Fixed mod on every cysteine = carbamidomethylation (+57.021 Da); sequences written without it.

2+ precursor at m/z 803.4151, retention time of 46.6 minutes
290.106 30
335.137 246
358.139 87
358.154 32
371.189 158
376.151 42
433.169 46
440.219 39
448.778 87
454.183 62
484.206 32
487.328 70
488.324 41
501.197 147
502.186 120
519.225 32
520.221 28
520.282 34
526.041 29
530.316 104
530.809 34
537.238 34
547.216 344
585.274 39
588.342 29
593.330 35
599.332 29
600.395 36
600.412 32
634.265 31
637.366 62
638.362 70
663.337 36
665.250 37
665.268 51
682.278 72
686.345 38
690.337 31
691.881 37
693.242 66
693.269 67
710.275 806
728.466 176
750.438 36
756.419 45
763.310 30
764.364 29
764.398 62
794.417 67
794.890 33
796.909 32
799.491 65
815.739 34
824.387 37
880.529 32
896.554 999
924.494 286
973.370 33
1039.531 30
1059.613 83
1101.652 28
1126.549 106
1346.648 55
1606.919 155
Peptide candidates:
#1 (-17.03)-QTYGNYPAQLNILK (99%)
Calculated monoisotopic mass: 1604.8199 Da | Precursor error: -2.6 ppm | Intensity explained: 58% | Backbone bonds with an ion: 9 of 13 | Species: Caulobacter vibrioides | Neutral mass: 1604.816 Da | Stretches of unproven order: Q1-Y3, N11-I12, L13-K14
What each peak is: 487.328 -> y4; 600.412 -> y5; 728.466 -> y6; 799.491 -> y7; 896.554 -> y8; 448.778 -> y8++; 1059.613 -> y9; 530.316 -> y9++; 376.151 -> b3; 433.169 -> b4; 547.216 -> b5; 710.275 -> b6; 1346.648 -> b12; 358.139 -> b3-H2O; 693.242 -> b6-NH3; 794.417 -> p-H2O++; 794.890 -> p-NH3++; 335.137 -> internal YGN; 637.366 -> internal PAQLNI

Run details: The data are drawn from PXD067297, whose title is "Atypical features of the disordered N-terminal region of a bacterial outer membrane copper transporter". The sample was prepared from Caulobacter vibrioides NA1000. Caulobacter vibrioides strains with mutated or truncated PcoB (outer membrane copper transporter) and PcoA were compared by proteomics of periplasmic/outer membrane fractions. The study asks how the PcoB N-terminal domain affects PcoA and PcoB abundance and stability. Digestion of the proteins employed trypsin. MS used: timsTOF Pro.